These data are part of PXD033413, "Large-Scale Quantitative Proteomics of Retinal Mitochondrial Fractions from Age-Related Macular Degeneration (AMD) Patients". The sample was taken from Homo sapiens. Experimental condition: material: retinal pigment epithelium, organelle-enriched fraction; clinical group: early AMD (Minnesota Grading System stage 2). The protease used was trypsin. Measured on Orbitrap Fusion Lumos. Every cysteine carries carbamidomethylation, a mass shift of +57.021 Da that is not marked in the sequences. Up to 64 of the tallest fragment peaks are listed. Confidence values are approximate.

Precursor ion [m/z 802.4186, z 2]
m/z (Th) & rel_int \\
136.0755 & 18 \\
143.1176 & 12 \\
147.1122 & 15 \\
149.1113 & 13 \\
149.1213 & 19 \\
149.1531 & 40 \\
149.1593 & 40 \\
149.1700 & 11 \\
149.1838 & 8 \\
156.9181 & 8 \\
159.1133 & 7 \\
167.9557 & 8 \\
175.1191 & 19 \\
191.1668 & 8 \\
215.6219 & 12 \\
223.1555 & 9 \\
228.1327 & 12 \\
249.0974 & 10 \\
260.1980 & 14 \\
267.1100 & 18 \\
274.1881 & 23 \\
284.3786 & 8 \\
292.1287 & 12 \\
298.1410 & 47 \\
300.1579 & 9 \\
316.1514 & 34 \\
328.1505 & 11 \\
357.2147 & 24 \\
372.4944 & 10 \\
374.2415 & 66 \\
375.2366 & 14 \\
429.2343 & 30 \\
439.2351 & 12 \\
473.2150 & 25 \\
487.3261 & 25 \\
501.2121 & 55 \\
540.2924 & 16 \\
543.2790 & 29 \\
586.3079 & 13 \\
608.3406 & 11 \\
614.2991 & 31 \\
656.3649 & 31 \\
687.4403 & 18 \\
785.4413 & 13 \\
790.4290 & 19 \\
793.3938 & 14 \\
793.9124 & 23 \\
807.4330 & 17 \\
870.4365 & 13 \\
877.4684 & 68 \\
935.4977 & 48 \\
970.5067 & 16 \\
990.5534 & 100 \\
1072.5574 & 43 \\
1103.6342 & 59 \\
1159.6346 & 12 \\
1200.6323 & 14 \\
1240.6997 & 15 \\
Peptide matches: {"AYEHILSHLHEVR": 0.99}
Mods: none | Matched intensity: 36% | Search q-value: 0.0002 | Source protein: Carbonic anhydrase 14 (CA14, Q9ULX7) | Residues: 173-185 | Species: Homo sapiens | Precursor neutral mass: 1602.823 Da | Peptide ends: one end was not made by the enzyme
Explained peaks:
y_1+	175.1191
y_2+	274.1881
y_4+	540.2924
y_6+	790.4290
y_7+	877.4684
y_7++	439.2351
y_8+	990.5534
y_9+	1103.6342
y_10+	1240.6997
b_4+	501.2121
b_5+	614.2991
a_4+	473.2150
precursor-NH3++	793.9124
imm. Y	136.0755